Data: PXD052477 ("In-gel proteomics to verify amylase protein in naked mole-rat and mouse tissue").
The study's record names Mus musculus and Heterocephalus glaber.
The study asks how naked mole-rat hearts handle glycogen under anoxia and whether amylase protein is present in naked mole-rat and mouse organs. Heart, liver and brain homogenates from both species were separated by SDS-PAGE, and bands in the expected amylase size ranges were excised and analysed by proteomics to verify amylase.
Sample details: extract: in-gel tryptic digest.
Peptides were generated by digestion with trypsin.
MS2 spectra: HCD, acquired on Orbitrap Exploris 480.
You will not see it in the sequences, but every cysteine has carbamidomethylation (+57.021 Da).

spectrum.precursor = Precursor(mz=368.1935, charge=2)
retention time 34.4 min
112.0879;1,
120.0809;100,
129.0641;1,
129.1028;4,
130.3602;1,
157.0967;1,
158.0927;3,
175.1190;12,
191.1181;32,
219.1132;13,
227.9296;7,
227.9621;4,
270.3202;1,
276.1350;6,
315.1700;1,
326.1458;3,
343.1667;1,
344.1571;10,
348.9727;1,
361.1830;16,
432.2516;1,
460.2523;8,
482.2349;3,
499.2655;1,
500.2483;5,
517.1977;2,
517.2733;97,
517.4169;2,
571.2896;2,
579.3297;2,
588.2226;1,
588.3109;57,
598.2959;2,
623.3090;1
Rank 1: FAGVGER
Posterior probability: 99%
Other possibilities: none in contention
Modifications: none
Chemical formula: C32H50N10O10
Precursor mass error: +1.8 ppm
Share of listed intensity explained: 91%
Bonds covered: 5 of 6
Precursor neutral mass: 734.372 Da
Specificity: one end was not made by the enzyme
Residues whose order the peaks leave open: G5-E6
Assignments:
112.0879;1 <immonium R-NH3>,
120.0809;100 <immonium F>,
129.0641;1 <unassigned>,
129.1028;4 <GV-CO internal>,
130.3602;1 <unassigned>,
157.0967;1 <GV internal>,
158.0927;3 <y1-NH3>,
175.1190;12 <y1>,
191.1181;32 <a2>,
219.1132;13 <b2>,
227.9296;7 <unassigned>,
227.9621;4 <unassigned>,
270.3202;1 <unassigned>,
276.1350;6 <b3>,
315.1700;1 <unassigned>,
326.1458;3 <unassigned>,
343.1667;1 <unassigned>,
344.1571;10 <y3-NH3>,
348.9727;1 <unassigned>,
361.1830;16 <y3>,
432.2516;1 <unassigned>,
460.2523;8 <y4>,
482.2349;3 <unassigned>,
499.2655;1 <y5-H2O>,
500.2483;5 <y5-NH3>,
517.1977;2 <unassigned>,
517.2733;97 <y5>,
517.4169;2 <unassigned>,
571.2896;2 <y6-NH3>,
579.3297;2 <unassigned>,
588.2226;1 <unassigned>,
588.3109;57 <y6>,
598.2959;2 <unassigned>,
623.3090;1 <unassigned>